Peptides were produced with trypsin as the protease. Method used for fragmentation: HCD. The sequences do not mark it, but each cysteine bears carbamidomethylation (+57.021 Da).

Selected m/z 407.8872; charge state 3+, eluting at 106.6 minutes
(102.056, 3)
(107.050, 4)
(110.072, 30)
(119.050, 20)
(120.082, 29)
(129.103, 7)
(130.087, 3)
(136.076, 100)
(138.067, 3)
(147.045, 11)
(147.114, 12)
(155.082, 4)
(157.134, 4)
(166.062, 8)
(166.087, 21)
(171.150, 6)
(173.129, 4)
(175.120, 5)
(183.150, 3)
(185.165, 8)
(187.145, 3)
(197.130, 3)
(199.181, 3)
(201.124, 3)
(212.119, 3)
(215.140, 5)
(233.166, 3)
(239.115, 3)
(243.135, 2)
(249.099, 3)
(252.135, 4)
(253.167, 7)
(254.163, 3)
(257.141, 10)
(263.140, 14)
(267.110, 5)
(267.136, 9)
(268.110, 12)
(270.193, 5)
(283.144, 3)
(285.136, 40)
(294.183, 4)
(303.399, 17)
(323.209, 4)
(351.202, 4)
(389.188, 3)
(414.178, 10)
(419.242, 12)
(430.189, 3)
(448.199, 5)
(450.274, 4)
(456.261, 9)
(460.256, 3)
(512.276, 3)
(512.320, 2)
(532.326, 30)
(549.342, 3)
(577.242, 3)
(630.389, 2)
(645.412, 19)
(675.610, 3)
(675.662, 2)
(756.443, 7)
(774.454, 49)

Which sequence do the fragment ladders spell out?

With a charge of 3+, the precursor at m/z 407.8872 amounts to 1220.640 Da as a neutral molecule.

Reading the y ions from the C-terminus, with water plus a proton (19.018) as the start:
y1 166.087: +147.069 = F
y2 263.140: +97.053 = P
y3 419.242: +156.102 = R
y4 532.326: +113.084 = L/I
y5 645.412: +113.086 = L/I
y6 774.454: +129.042 = E
Delta (MH+ - last y): 447.19 = a gap that this step does not resolve

With a proton (1.007) as the starting point, the b ladder from the N-terminus reads:
b(n) 448.199: +447.192 = a gap that this step does not resolve
b(n) 577.242: +129.043 = E

Sequence with mass gaps: [447.192]ELLRPF. L stands for leucine or isoleucine, which have the same mass.

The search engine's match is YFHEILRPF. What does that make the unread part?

YFH weighs 447.191, for the gap of 447.192.
Whole peptide: calculated 1220.634 Da, measured 1220.640.

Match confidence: 0.99
Peaks accounted for:
Imm-E	102.056
Imm-H	110.072
Imm-F	120.082
Imm-Y	136.076
y(1)	166.087
internal EI-28	215.140
internal HE-28	239.115
internal EI	243.135
internal HE-18	249.099
internal RP	254.163
internal FH-28	257.141
y(2)	263.140
internal HE	267.110
internal LR	270.193
a(2)	283.144
internal FH	285.136
y(5)(2+)	323.209
internal FHE	414.178
y(3)	419.242
b(3)-18	430.189
b(3)	448.199
y(7)(2+)	456.261
internal EILR	512.320
y(4)	532.326
b(4)	577.242
y(5)	645.412
y(6)-18	756.443
y(6)	774.454